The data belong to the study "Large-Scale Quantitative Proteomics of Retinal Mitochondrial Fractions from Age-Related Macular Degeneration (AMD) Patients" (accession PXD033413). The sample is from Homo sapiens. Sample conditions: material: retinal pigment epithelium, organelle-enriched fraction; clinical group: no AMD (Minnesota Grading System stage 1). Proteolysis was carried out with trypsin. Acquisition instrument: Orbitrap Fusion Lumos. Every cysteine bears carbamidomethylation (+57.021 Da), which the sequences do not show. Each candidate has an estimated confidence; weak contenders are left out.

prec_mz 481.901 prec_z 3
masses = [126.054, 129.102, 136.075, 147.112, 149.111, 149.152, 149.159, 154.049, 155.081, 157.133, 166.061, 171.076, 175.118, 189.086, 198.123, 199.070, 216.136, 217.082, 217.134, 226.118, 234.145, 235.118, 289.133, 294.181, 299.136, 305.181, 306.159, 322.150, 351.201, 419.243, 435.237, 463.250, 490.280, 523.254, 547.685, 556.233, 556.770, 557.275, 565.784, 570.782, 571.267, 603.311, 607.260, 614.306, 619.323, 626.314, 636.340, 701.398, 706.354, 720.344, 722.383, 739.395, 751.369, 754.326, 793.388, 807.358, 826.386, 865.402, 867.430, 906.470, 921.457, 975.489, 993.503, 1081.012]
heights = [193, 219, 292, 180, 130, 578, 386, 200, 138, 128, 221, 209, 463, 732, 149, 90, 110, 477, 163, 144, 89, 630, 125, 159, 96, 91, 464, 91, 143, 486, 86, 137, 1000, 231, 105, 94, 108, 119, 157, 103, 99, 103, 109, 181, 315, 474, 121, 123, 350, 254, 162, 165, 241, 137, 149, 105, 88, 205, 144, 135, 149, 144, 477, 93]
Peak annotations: 175.118 (y1 +R), 306.159 (y2 +M), 419.243 (y3 +L), 490.280 (y4 +A), 619.323 (y5 +E), 706.354 (y6 +S), 793.388 (y7 +S), 906.470 (y8 +L), 993.503 (y9 +S), 565.784 (y10++ +H), 614.306 (y11++ +P), 217.082 (b2 +SE), 289.133 (y2-NH3), 975.489 (y9-H2O), 557.275 (y10-NH3++), 199.070 (b2-H2O), 807.358 (b8-H2O), 189.086 (a2), 235.118 (PH internal), 322.150 (PHS internal), 435.237 (PHSL internal)
Putative IDs: {"SEPHSLSSEALMR": "very strong"}
PTMs: none | Theoretical neutral mass: 1442.6824 Da | Cleavages seen: 11 of 12 | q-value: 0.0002 | From protein: Diablo IAP-binding mitochondrial protein (DIABLO, Q9NR28) | Organism: Homo sapiens